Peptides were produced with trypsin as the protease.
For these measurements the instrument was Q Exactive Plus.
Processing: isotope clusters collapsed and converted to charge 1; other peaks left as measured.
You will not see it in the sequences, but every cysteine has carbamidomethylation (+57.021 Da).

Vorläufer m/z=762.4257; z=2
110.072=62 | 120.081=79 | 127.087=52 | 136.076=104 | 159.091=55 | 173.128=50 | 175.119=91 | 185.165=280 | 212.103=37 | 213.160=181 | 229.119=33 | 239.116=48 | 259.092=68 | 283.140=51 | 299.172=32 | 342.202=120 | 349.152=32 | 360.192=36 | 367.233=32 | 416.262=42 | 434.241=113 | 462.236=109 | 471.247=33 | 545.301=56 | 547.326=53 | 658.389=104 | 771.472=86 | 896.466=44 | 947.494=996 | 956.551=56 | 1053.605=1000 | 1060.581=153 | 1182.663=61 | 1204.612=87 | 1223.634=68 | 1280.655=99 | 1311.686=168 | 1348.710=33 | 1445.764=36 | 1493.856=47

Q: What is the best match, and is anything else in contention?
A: LVEEPGQLLEQLR 99%

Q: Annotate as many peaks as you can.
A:
175.119,y1
185.165,a2
213.160,b2
229.119,internal VE
259.092,internal EE
283.140,internal PGQ
299.172,internal GQL
342.202,b3
416.262,y3
471.247,b4
545.301,y4
658.389,y5
771.472,y6
956.551,y8
1053.605,y9
1311.686,y11

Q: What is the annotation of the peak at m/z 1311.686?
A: It is y11 at m/z 1311.686: the last 11 residues (EEPGQLLEQLR), charge 1+.

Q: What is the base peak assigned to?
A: m/z: 1053.605 | Ion: y9 | Description: the last 9 residues (PGQLLEQLR), charge 1+